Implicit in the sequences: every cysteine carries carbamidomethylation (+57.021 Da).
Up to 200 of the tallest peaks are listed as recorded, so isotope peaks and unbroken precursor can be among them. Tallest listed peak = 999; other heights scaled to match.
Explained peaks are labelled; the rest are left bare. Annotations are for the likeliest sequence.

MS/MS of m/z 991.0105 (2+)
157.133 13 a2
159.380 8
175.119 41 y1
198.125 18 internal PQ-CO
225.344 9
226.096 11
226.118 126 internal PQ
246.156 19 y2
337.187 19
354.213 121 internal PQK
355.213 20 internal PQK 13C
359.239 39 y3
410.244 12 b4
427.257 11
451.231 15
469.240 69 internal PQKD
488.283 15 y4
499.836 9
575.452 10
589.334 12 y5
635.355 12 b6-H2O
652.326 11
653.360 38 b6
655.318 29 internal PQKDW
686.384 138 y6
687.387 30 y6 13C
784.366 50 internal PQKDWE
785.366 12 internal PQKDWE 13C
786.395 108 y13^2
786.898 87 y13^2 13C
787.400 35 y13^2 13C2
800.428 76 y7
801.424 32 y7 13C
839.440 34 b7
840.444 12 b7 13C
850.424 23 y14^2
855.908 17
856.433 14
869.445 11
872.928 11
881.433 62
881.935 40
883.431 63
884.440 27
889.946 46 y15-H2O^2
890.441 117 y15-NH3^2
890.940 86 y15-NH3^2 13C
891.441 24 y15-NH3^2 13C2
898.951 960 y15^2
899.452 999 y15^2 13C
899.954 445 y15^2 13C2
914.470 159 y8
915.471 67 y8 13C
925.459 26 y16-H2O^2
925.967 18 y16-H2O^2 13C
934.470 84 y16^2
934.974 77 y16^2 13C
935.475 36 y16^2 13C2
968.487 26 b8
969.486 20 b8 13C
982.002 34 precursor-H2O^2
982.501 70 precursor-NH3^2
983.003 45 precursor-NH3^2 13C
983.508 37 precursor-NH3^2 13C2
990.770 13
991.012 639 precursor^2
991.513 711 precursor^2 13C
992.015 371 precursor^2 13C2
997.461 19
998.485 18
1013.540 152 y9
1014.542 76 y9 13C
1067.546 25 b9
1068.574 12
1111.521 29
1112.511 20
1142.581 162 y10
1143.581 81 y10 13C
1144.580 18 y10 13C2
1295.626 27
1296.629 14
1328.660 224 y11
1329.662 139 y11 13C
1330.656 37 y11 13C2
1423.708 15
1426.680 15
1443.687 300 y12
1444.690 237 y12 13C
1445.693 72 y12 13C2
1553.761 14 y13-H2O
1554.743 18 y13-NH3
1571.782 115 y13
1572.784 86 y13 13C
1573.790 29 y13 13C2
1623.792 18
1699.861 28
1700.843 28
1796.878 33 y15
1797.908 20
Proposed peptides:
1. LAPQKDWEVNNPTELAR 99%
Elemental formula: C87H137N25O28
Mass error: -0.0 ppm
Cleavages seen: 16 of 16
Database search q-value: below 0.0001
Protein's organism: Ferrimicrobium acidiphilum

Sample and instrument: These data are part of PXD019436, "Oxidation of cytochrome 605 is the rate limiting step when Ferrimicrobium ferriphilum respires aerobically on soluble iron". The sample comes from Ferrimicrobium acidiphilum DSM 19497. Recorded for this sample: strain: DSM 19497; material: cells. Proteolysis: trypsin. Acquired on Orbitrap Fusion with HCD.